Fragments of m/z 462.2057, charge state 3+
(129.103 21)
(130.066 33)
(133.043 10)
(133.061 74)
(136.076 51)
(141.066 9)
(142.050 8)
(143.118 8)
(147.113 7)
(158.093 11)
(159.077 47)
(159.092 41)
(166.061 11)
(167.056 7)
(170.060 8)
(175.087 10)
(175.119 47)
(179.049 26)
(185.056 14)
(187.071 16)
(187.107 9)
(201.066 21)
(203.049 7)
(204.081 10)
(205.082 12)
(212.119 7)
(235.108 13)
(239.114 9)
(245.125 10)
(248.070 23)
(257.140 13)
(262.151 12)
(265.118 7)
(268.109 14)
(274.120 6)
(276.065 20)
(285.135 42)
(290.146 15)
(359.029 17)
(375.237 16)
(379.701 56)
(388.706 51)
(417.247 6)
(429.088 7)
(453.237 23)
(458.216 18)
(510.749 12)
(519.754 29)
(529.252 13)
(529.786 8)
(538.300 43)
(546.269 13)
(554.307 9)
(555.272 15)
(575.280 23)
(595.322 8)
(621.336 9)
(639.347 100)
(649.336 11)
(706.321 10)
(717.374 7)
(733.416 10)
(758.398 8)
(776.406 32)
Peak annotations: y_5+ (639.347), y_6-H2O++ (379.701), y_6++ (388.706), imm(Y) (136.076), y_1+ (175.119), int(AD-CO) (159.077), y_4+ (538.300), int(FH) (285.135), y_6+ (776.406), y_8++ (519.754), y_7-H2O++ (453.237), a_2+ (248.070), b_2+ (276.065), y_3+ (375.237), int(AD) (187.071), y_9++ (555.272), int(FH-CO) (257.140), y_9-H2O++ (546.269), y_8-H2O++ (510.749), y_2+ (262.151), y_1-NH3+ (158.093), imm(C(cam)) (133.043), y_2-NH3+ (245.125), y_5-H2O+ (621.336), int(HT) (239.114), y_6-H2O+ (758.398), int(TY) (265.118)
Suggested sequence: DC[Carbamidomethyl]ADFHTYLSR (near certain)
Chemical formula: C59H85N17O20S | Intensity explained: 57% | Backbone bonds with an ion: 8 of 10 | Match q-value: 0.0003 | Protein match: Gamma-crystallin S (CRYGS, P22914) | Protein positions: 26-36 | Protein's organism: Homo sapiens

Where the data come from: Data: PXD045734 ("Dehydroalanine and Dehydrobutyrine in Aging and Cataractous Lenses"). The sample originates from Homo sapiens. Experimental condition: material: lens fiber cells; extract: urea-insoluble fraction; lens region: inner nucleus. The protease used was trypsin. Fragmentation by HCD; spectra measured on Q Exactive.